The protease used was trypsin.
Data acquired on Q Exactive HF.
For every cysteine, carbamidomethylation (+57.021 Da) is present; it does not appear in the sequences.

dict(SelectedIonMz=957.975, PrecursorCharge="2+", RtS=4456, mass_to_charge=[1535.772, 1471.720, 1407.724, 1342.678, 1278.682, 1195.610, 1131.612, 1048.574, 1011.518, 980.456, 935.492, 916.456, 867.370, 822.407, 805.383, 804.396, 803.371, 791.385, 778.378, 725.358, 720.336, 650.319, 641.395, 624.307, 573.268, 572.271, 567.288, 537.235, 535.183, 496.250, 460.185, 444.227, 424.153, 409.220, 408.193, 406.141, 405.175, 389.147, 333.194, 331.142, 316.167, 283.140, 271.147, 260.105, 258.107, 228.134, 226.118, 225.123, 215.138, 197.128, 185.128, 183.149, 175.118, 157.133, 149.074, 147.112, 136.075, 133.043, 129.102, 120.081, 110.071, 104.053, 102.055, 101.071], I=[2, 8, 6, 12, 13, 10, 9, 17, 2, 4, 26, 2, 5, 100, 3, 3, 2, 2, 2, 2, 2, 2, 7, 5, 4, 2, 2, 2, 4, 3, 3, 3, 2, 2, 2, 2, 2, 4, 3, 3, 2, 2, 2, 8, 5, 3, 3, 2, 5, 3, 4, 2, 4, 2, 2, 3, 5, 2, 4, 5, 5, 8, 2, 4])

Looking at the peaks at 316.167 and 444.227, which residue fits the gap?
The interval measures 128.060 and matches glutamine (Q), residue mass 128.059.

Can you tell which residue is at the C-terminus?
Arginine, i.e. R.

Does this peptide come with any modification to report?
Yes, the following: oxidation on M7.

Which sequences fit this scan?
{"LAMQEFM[Oxidation]LLPTGASSFR": "secure, 99%"}

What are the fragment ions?
imm Q: 101.071
imm E: 102.055
imm M: 104.053
imm F: 120.081
a2: 157.133
y1: 175.118
b2: 185.128
internal QE: 258.107
internal MQ: 260.105
b3: 316.167
internal AMQ: 331.142
internal MQE: 389.147
internal QEF: 405.175
internal EFM[Oxidation]-H2O: 406.141
internal FM[Oxidation]L: 408.193
y3: 409.220
internal EFM[Oxidation]: 424.153
b4: 444.227
internal AMQE: 460.185
y4: 496.250
internal EFM[Oxidation]L: 537.235
y5: 567.288
b5: 573.268
y6: 624.307
b6: 720.336
y7: 725.358
y14-H2O++: 791.385
b7-CH4SO: 803.371
y8-H2O: 804.396
y8-NH3: 805.383
y8: 822.407
b7: 867.370
b8-CH4SO: 916.456
y9: 935.492
b8: 980.456
y10: 1048.574
y11-CH4SO: 1131.612
y11: 1195.610
y12-CH4SO: 1278.682
y12: 1342.678
y13-CH4SO: 1407.724
y13: 1471.720
y14-CH4SO: 1535.772

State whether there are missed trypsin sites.
No site was missed.

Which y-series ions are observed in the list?
y1, y3, y4, y5, y6, y7, y8, y9, y10, y11, y12 and y13.

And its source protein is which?
Enolase (LOC116297526, A0A6P8I1G4, Actinia tenebrosa), residues 209 to 225.